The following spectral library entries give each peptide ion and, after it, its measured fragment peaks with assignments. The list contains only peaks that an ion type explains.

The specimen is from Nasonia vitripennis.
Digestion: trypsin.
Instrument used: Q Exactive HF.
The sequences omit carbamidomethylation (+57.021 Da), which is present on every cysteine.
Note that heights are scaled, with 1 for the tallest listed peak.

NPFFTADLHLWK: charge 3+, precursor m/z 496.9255
110.071:0.21 "Imm-H"; 120.081:1.00 "Imm-F"; 129.102:0.40 "y(1)-H2O"; 130.086:0.12 "y(1)-NH3"; 145.097:0.08 "int TA-CO"
147.112:0.19 "y(1)"; 159.092:0.09 "Imm-W"; 173.092:0.09 "int TA"; 184.107:0.05 "a(2)"; 195.075:0.05 "b(2)-NH3"
201.122:0.12 "int DL-CO"; 212.102:0.06 "b(2)"; 217.133:0.13 "int PF-CO"; 221.128:0.14 "int FT-CO"; 229.118:0.11 "int DL"
231.112:0.05 "int FT-H2O"; 245.128:0.08 "int PF"; 249.122:0.08 "int FT"; 251.150:0.11 "int LH"; 292.170:0.10 "y(4)(2+)"
333.191:0.14 "y(2)"; 342.146:0.06 "b(3)-NH3"; 348.712:0.22 "y(5)(2+)"; 359.169:0.05 "b(3)"; 441.743:0.07 "y(7)(2+)"
446.274:0.15 "y(3)"; 492.268:0.14 "y(8)(2+)"; 556.794:0.06 "y(9)-H2O(2+)"; 565.803:0.13 "y(9)(2+)"; 583.333:0.11 "y(4)"
696.418:0.08 "y(5)"; 811.445:0.12 "y(6)"; 882.482:0.16 "y(7)"; 983.530:0.12 "y(8)"
Conf.: 99%

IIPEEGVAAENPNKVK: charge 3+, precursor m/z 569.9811
129.102:0.22 "y(1)-H2O"; 130.086:0.09 "y(1)-NH3"; 147.112:0.15 "y(1)"; 199.108:0.25 "int PE-CO"; 199.180:1.00 "a(2)"
227.102:0.35 "int PE"; 227.175:0.22 "b(2)"; 246.180:0.06 "y(2)"; 293.188:0.08 "y(5)(2+)"; 340.197:0.07 "int PNK"
356.145:0.25 "int PEE"; 413.166:0.17 "int PEEG"; 439.265:0.05 "int PNKV"; 494.592:0.10 "y(14)(3+)"; 494.926:0.12 "y(14)(3+) 13C"
512.235:0.23 "int PEEGV"; 563.810:0.05 "y(11)(2+)"; 583.271:0.24 "int PEEGVA"; 585.370:0.29 "y(5)"; 628.336:0.14 "y(12)(2+)"
692.857:0.14 "y(13)(2+)"; 699.417:0.18 "y(6)"; 741.383:0.67 "y(14)(2+)"; 811.428:0.06 "y(7)-NH3"; 828.455:0.17 "y(7)"
899.497:0.17 "y(8)"; 970.529:0.40 "y(9)"; 1126.621:0.12 "y(11)"; 1255.662:0.16 "y(12)"
Conf.: 99%